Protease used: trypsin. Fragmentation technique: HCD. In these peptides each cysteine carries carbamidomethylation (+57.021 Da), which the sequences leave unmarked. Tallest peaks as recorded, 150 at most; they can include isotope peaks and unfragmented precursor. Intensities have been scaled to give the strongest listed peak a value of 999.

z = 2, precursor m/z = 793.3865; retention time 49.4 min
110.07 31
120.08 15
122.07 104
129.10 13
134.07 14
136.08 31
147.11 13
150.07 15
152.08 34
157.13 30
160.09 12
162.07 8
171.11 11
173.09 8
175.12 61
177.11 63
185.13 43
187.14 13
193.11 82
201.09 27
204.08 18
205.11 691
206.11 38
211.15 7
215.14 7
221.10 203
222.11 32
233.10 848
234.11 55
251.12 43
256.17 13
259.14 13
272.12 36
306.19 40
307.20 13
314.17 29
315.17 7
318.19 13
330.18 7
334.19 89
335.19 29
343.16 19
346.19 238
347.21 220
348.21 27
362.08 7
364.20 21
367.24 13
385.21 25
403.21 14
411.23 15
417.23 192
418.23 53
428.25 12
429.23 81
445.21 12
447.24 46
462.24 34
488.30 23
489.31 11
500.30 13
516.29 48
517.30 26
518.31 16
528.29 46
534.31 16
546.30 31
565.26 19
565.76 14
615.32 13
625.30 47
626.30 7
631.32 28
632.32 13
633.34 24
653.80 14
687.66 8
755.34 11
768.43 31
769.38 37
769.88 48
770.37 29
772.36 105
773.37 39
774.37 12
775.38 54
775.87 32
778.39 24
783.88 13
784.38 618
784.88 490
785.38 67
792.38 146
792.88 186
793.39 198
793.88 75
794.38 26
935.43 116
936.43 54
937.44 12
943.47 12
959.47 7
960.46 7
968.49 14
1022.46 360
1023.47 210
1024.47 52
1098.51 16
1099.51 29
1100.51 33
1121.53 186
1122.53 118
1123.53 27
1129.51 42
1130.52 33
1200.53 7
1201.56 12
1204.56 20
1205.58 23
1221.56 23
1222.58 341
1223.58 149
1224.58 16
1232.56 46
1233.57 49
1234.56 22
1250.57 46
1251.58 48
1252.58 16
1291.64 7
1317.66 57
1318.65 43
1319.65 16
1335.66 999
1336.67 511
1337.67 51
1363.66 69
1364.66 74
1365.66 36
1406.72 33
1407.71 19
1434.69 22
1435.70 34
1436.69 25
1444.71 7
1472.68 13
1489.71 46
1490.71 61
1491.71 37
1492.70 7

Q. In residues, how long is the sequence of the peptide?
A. The peptide has 13 residues.

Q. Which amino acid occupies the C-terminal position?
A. Arginine, symbol R.

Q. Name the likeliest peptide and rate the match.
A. [Acetyl]-HALTVSYFYDATR
How sure: confident

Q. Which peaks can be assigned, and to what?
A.
1335.66 → y11
233.10 → b2-H2O
784.38 → precursor-H2O²⁺
1336.67 → y11 iso1
784.88 → precursor-H2O²⁺ iso1
1022.46 → y8
1222.58 → y10
346.19 → b3-H2O
347.21 → y3
1023.47 → y8 iso1
793.39 → precursor²⁺
1121.53 → y9
1223.58 → y10 iso1
1122.53 → y9 iso1
935.43 → y7
772.36 → y6
793.88 → precursor²⁺ iso1
785.38 → precursor-H2O²⁺ iso2
175.12 → y1
1317.66 → y11-H2O
234.11 → b2-H2O iso1
936.43 → y7 iso1
1024.47 → y8 iso2
1337.67 → y11 iso2
625.30 → y5
447.24 → b4-H2O
251.12 → b2
185.13 → internal AL
1318.65 → y11-H2O iso1
773.37 → y6 iso1
462.24 → y4
152.08 → a1
110.07 → H immonium
136.08 → Y immonium
546.30 → b5-H2O
157.13 → internal AL-CO
1123.53 → y9 iso2
348.21 → y3 iso1
794.38 → precursor²⁺ iso2
633.34 → b6-H2O
1221.56 → b10-H2O
364.20 → b3
1204.56 → y10-H2O
1224.58 → y10 iso2
1319.65 → y11-H2O iso2
120.08 → F immonium
187.14 → internal LT-CO
259.14 → y2-NH3
937.44 → y7 iso2
943.47 → b8-H2O
774.37 → y6 iso2
445.21 → y4-NH3
755.34 → y6-NH3
173.09 → internal AT
626.30 → y5 iso1
330.18 → y3-NH3
215.14 → internal LT

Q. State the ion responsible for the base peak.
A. mz=1335.66; ion=y11; description=the last 11 residues (LTVSYFYDATR), charge 1+

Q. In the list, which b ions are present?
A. b2 and b3.

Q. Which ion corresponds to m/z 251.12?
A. The ion b2 gives the peak at m/z 251.12; it corresponds to the first 2 residues (HA), charge 1+.